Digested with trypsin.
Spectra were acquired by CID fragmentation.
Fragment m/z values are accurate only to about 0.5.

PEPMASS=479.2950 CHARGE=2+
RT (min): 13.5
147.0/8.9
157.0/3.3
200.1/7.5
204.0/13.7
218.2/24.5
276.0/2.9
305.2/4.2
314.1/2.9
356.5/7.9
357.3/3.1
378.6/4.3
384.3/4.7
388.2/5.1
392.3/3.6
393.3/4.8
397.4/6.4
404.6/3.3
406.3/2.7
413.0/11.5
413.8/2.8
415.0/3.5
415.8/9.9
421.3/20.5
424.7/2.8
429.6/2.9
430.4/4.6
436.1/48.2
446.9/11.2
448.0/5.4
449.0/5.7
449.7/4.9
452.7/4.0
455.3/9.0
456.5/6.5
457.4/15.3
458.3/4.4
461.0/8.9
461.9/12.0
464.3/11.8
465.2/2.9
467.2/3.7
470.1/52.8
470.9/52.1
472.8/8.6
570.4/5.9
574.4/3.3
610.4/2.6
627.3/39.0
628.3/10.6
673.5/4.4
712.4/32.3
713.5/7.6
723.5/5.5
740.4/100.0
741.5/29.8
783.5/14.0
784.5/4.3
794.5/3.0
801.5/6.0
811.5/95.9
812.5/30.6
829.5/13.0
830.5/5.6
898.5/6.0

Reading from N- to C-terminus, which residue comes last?
Lysine (K)

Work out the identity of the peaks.
y1 +K (147.0); y2 +A (218.2); y4 +GI (388.2); y6 +VS (574.4); y7 +V (673.5); y8 +Q (801.5); b3 +RQV (384.3); b5 +VS (570.4); b6 +G (627.3); b7 +I (740.4); b8 +A (811.5); y2-18 (200.1); y5-18 (457.4); b6-17 (610.4); b7-17 (723.5); b8-17 (794.5); a4 (455.3); y8-18 or a8 (783.5); prec-18^2+ (470.1); b6 isotope (628.3); b7 isotope (741.5); b8 isotope (812.5)

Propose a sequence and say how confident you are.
{"RQVVSGIAK": 0.99}

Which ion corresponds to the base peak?
m/z 740.4 represents b7, namely the first 7 residues (RQVVSGI), charge 1+.

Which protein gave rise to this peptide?
Methionine--tRNA ligase (metG, P37465), residues 599 to 607.